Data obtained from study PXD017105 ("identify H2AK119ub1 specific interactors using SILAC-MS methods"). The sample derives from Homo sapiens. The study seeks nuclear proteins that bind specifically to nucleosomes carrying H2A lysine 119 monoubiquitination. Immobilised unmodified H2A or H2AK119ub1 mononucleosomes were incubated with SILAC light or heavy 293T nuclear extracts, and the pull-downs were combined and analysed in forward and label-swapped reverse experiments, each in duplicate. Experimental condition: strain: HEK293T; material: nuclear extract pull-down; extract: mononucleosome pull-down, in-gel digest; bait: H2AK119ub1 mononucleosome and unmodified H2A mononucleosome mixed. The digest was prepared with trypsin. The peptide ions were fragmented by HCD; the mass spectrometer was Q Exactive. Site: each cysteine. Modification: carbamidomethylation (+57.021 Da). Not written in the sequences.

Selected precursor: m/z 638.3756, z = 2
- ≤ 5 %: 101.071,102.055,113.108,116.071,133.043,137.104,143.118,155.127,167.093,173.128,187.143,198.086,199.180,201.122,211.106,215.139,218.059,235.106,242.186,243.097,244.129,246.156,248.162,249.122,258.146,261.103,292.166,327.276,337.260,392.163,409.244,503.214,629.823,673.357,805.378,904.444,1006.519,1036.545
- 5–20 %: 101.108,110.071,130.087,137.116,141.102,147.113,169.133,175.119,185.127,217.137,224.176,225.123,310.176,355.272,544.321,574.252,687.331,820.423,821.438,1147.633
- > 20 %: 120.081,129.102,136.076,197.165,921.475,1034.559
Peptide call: KILTFEQAVAR - almost certain
PTMs: none; Formula: C58H98N16O16; Theoretical neutral mass: 1274.7347 Da; Backbone bonds with an ion: 8 of 10; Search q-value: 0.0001; Source protein: TATA box-binding protein-associated factor RNA polymerase I subunit D (TAF1D, Q9H5J8); Residues: 148-158
Assigned peaks: 1034.559 y9, 921.475 y8, 120.081 Imm-F, 175.119 y1, 820.423 y7, 1147.633 y10, 101.108 a1, 544.321 y5, 224.176 b2-H2O, 355.272 b3, 246.156 y2, 673.357 y6, 904.444 y8-NH3, 242.186 b2, 337.260 b3-H2O, 101.071 Imm-Q, 327.276 a3, 102.055 Imm-E